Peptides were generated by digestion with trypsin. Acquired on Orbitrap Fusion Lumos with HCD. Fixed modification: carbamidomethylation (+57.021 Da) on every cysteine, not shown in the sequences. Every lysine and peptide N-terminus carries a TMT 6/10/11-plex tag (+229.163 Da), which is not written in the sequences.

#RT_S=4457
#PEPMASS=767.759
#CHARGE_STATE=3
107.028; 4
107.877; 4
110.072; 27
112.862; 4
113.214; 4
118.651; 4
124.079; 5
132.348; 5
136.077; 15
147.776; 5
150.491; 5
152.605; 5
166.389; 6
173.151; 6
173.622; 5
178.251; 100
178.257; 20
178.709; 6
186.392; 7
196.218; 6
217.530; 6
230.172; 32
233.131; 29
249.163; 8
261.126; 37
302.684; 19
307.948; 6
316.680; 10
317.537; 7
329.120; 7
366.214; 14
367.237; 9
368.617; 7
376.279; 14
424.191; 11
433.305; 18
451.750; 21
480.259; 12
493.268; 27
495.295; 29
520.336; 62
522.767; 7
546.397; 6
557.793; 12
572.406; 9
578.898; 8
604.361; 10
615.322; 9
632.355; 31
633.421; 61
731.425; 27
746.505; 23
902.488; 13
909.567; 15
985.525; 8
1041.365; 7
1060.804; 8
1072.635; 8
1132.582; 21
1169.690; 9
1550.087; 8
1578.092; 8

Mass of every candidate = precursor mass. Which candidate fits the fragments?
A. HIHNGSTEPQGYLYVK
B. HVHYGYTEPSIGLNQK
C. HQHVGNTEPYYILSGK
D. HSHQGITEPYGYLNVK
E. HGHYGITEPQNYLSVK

Option C, HQHVGNTEPYYILSGK.

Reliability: 99%
Peak annotations: y3 (520.34); y4 (633.42); PY internal (261.13); cleaved tag (230.17); b3 (632.36); b2 (495.30); PY-CO internal (233.13); b7-H2O 2+ (493.27); b4 (731.43); immonium H (110.07); y5 (746.51); b6 2+ (451.75); b8 (1132.58); y2 (433.31); y6 (909.57); immonium Y (136.08); y1 (376.28); b4 2+ (366.21); b6 (902.49); b8-H2O 2+ (557.79); PYY internal (424.19); a3 (604.36); b3 2+ (316.68); b9 2+ (615.32); y8 (1169.69); b1 (367.24); y7 (1072.64); b7-H2O (985.53)